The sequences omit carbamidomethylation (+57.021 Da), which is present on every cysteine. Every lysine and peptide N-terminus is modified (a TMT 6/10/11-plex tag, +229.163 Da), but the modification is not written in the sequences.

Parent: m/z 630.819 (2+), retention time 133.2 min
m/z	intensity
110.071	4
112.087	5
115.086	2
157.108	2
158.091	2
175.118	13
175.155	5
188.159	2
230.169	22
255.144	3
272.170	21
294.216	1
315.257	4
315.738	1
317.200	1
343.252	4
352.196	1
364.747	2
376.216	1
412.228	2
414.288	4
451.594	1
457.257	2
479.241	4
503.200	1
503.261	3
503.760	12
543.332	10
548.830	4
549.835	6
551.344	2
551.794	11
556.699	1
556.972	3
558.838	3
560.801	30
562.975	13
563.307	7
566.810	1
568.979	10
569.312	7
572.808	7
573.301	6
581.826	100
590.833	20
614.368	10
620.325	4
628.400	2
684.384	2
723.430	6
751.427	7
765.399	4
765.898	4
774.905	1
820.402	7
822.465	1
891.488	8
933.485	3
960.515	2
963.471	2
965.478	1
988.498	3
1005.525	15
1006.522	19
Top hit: LAEAHAS[Phospho]PR
Match probability: 99%
Formula: C48[13C]4H87N15[15N]O18P
Explained intensity: 51%
Backbone bonds with an ion: 8 of 8
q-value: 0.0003
Protein: Uncharacterized protein (CHLRE_12g542700v5, A0A2K3D6S4)
Taxon: Chlamydomonas reinhardtii
Neutral mass: 1259.623 Da
Matched peaks:
imm H 110.071
imm R-NH3 112.087
y1-H2O 157.108
y1-NH3 158.091
y1 175.118
tag ion 230.169
y2-NH3 255.144
y2 272.170
a1 315.257
b1 343.252
b5^2+ 376.216
y4-H3PO4 412.228
b2 414.288
b3 543.332
parent-H3PO4^2+ 581.826
b4 614.368
y6-H3PO4 620.325
a5 723.430
b5 751.427
y8-H3PO4 820.402
b6 822.465
b7-H3PO4 891.488

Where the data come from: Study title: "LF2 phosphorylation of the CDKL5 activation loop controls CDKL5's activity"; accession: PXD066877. The analysed material came from Chlamydomonas reinhardtii. Sample details: method: TMT 6-plex, Q Exactive Plus. The proteins underwent trypsin digestion. Fragmentation by HCD.